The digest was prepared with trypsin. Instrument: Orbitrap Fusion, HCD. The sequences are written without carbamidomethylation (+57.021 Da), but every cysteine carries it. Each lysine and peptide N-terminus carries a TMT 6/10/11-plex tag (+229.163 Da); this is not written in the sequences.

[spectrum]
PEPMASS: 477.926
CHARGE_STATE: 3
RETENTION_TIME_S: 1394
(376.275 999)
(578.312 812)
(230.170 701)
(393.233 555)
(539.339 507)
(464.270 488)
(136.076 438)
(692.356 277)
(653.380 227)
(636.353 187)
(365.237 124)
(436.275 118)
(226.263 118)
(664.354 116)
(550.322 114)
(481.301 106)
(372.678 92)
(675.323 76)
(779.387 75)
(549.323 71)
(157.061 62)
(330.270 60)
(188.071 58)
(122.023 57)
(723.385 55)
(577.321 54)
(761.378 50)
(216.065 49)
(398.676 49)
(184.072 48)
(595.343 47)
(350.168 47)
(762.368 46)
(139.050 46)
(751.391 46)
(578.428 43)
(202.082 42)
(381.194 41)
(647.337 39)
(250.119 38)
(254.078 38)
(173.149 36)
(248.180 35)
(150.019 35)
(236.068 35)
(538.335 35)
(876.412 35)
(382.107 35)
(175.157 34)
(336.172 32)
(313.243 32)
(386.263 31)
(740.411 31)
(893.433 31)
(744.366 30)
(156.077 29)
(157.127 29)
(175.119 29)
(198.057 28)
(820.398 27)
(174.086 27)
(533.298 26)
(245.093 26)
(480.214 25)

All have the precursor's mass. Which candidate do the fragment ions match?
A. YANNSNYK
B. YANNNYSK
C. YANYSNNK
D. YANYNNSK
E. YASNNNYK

A, YANNSNYK. Matching b and y ions: 10 for A, 6 for B, 4 for C, 4 for D and 7 for E.

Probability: 99%
Peak identities: y1 at 376.275, y2 at 539.339, y3 at 653.380, y4 at 740.411, b1 at 393.233, b2 at 464.270, b3 at 578.312, b4 at 692.356, b5 at 779.387, b6 at 893.433, y3-NH3 at 636.353, y4-NH3 at 723.385, b4-NH3 at 675.323, b5-H2O at 761.378, b5-NH3 at 762.368, b6-NH3 at 876.412, a1 at 365.237, a2 at 436.275, a3 at 550.322, a5 at 751.391, int. NS-CO at 174.086, int. NS-H2O at 184.072, int. NS at 202.082, immonium Y at 136.076, whole tag at 230.170